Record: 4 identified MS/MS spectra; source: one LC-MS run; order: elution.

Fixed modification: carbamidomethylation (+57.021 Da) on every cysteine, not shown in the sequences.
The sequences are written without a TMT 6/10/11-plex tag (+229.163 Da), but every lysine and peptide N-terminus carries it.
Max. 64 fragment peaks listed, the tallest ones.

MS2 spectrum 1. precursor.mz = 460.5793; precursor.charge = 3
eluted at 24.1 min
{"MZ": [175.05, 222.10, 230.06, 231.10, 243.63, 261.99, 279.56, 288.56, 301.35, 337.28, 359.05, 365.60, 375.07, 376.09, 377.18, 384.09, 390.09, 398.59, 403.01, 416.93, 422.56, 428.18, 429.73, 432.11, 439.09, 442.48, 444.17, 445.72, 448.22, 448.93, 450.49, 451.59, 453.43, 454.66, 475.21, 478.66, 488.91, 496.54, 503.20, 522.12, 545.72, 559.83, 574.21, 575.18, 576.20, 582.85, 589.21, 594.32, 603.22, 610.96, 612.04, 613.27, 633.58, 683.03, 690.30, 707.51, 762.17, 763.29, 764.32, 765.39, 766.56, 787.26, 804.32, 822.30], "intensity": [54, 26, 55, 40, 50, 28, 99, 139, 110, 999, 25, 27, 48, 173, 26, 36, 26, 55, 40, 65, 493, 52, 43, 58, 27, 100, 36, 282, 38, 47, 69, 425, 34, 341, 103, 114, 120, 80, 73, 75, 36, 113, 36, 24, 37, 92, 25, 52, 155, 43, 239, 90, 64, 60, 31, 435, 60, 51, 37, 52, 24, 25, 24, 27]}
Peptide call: GRDN(deam)GQFLSR, 0.99
Matched intensity: 34%
Measured neutral mass: 1378.716 Da
Annotated peaks: 175.05 -> y1 | 707.51 -> y6 | 822.30 -> y7 | 279.56 -> b3++ | 337.28 -> b4++ | 559.83 -> b8++ | 603.22 -> b9++ | 454.66 -> prec-H2O+++

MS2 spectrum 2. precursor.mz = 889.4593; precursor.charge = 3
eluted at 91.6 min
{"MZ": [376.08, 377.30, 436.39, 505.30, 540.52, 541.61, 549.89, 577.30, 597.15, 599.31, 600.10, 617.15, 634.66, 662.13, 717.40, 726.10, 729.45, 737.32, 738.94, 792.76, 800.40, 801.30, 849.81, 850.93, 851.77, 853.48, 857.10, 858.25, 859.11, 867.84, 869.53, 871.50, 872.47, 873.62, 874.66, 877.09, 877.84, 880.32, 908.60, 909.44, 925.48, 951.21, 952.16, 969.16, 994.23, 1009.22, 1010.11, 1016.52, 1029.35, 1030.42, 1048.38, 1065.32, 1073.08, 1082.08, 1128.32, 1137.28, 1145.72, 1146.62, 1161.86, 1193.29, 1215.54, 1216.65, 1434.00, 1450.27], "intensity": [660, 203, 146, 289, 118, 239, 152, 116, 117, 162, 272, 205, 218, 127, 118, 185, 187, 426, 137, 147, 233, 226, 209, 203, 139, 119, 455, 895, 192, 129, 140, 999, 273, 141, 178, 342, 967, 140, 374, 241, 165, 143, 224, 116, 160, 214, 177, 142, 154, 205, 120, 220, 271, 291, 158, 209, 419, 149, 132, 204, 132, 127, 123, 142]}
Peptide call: LSEVAAAGTSVQEQNTTDEEK selected as M+1, 0.99
Matched intensity: 42%
Measured neutral mass: 2665.356 Da (M+1 peak)
Annotated peaks: 376.08 -> y1 | 505.30 -> y2 | 1065.32 -> y7 | 726.10 -> y10++ | 869.53 -> y13++ | 969.16 -> y16++ | 729.45 -> b5 | 800.40 -> b6 | 871.50 -> b7 | 1029.35 -> b9 | 1215.54 -> b11 | 737.32 -> b13++ | 858.25 -> b15++ | 908.60 -> b16++ | 1016.52 -> b18++ | 1145.72 -> b20++ | 1048.38 -> y7-NH3 | 853.48 -> b7-H2O | 549.89 -> b10-H2O++ | 872.47 -> b7 M+1 | 1216.65 -> b11 M+1

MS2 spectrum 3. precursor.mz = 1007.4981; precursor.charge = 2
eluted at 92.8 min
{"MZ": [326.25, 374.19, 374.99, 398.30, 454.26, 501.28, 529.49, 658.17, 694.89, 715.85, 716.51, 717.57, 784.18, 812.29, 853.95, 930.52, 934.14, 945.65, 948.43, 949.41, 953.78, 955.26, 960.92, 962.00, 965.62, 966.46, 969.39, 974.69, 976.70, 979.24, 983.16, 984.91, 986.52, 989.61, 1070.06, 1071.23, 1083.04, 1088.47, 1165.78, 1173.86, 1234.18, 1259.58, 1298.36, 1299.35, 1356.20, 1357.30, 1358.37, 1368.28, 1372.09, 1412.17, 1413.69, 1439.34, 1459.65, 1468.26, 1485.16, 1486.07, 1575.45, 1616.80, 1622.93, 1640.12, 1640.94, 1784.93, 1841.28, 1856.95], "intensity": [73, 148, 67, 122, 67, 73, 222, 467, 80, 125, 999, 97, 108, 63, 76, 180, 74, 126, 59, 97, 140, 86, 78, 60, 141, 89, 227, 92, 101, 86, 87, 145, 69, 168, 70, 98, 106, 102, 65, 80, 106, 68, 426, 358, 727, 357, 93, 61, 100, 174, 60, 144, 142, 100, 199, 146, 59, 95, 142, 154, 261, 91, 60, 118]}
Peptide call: PAMEPGNGSLDLGGDAAGR, 0.99
Matched intensity: 40%
Measured neutral mass: 2012.982 Da
Annotated peaks: 374.19 -> y4 | 716.51 -> y8 | 1088.47 -> y12 | 1259.58 -> y14 | 1616.80 -> y17 | 398.30 -> b2 | 529.49 -> b3 | 658.17 -> b4 | 812.29 -> b6 | 1298.36 -> b11 | 1640.94 -> b15 | 965.62 -> b8-H2O | 1165.78 -> b10-H2O | 1622.93 -> b15-H2O | 501.28 -> a3 | 717.57 -> y8 M+1 | 1299.35 -> b11 M+1

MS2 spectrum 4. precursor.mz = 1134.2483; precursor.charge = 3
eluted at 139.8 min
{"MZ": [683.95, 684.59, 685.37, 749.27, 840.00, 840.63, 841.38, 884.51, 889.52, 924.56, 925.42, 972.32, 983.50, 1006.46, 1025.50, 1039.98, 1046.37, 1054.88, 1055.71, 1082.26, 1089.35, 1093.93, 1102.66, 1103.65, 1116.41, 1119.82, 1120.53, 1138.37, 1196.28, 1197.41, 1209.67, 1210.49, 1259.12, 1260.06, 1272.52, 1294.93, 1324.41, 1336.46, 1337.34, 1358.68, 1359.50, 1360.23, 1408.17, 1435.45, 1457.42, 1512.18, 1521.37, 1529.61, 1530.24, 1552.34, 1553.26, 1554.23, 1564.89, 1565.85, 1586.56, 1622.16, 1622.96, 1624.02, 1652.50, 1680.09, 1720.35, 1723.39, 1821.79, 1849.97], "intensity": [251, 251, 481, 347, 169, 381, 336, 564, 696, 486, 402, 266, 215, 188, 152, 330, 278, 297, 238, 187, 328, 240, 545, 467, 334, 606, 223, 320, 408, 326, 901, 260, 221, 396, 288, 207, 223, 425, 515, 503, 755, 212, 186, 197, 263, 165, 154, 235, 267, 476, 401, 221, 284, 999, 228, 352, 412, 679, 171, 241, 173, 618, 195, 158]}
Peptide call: LGAEEERPGTPELAPAPMQAAAVAEPMPSPR selected as M+1, 0.99
Matched intensity: 26%
Measured neutral mass: 3399.723 Da (M+1 peak)
Annotated peaks: 684.59 -> y6 | 884.51 -> y8 | 983.50 -> y9 | 1624.02 -> y16 | 1116.41 -> y22++ | 1336.46 -> y26++ | 1529.61 -> y30++ | 683.95 -> b11++ | 1680.09 -> b14 | 924.56 -> b16++ | 1102.66 -> b19++ | 1138.37 -> b20++ | 1259.12 -> b23++ | 1358.68 -> b25++ | 1521.37 -> b28++ | 1564.89 -> b29++

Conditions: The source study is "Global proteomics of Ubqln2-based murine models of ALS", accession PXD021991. Species in the dataset: Homo sapiens and Mus musculus. Sample conditions: material: hippocampus; tmt channels: Ubqln2 knockout and wild type littermates mixed; method: TMT10-plex SPS-MS3, Orbitrap Fusion; fraction: 10. enzyme=trypsin. These are CID spectra. The fragment scans are low resolution (about ±0.5 m/z).